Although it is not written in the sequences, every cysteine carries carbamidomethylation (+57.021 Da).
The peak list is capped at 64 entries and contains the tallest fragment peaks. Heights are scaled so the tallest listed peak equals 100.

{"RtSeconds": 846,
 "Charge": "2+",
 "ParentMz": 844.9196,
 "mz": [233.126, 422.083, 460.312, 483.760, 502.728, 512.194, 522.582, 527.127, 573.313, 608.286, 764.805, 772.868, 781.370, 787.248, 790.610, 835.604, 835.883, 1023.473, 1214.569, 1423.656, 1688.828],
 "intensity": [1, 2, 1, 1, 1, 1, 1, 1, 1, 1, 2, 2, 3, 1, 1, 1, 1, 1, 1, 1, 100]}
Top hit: KHYSGNMQGLQQAAR (toss-up, 60%); else anything else (toss-up, 40%)
Observed mass: 1687.825 Da
Peak assignments: 1688.828: prec+ | 573.313: y5+ | 1423.656: y13+

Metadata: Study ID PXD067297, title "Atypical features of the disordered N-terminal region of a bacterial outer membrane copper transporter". Species of origin: Caulobacter vibrioides NA1000. Sample details: strain: NA1000; medium: PYE. The digesting enzyme was trypsin. Instrument: timsTOF Pro.